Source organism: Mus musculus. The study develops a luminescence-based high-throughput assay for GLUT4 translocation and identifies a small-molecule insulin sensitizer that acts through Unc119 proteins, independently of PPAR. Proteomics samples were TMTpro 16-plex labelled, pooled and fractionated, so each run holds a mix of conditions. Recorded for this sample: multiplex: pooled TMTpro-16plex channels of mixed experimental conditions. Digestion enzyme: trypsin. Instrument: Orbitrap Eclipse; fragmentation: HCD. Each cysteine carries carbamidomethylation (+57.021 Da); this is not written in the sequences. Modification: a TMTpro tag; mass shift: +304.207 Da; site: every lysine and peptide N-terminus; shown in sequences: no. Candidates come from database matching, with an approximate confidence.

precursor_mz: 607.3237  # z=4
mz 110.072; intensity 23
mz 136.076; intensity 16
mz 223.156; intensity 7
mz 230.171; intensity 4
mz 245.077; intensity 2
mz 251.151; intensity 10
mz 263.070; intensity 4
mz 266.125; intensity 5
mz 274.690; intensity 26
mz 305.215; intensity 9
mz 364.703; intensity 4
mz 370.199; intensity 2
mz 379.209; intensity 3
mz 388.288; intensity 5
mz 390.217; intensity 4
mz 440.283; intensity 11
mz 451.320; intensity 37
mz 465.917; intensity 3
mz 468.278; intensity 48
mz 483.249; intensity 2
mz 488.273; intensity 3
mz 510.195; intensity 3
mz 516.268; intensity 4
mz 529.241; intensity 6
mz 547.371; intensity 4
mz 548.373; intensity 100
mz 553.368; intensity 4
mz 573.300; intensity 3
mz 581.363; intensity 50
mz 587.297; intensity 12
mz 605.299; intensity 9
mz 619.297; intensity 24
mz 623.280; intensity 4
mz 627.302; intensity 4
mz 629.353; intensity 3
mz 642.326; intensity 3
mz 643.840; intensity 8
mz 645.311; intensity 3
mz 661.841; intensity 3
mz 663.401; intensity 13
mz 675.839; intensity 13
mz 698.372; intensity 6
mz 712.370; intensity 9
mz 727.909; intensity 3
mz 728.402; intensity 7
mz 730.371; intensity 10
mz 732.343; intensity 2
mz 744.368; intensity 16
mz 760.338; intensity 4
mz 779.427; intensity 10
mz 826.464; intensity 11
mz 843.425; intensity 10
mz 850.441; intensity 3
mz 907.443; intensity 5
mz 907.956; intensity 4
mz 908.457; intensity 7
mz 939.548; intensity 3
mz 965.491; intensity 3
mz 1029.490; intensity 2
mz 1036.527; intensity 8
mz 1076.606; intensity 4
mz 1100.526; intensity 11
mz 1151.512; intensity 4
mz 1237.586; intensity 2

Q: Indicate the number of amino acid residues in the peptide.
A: It contains 15 residues.

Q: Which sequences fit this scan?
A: {"YLM(+15.99)DEGAHLHIYDPK": 0.99}

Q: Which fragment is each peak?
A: y2 at 548.373, b2 at 581.363, b1 at 468.278, y1 at 451.320, y2 2+ at 274.690, b8 2+ at 619.297, immonium H at 110.072, immonium Y at 136.076, b10 2+ at 744.368, b9 2+ at 675.839, y3 at 663.401, y4 at 826.464, b7 at 1100.526, a1 at 440.283, b4 at 843.425, int(HL) at 251.151, b4-CH4SO at 779.427, whole tag at 305.215, b7-CH4SO at 1036.527, b3 at 728.402, int(HL-CO) at 223.156, int(HIYD) at 529.241, int(GAH) at 266.125, a2 at 553.368, y6 at 1076.606, int(M(+15.99)D) at 263.070, y5 at 939.548, int(GAHL) at 379.209, y10 2+ at 727.909, b6-CH4SO at 965.491, b6 at 1029.490, int(DE) at 245.077, b8 at 1237.586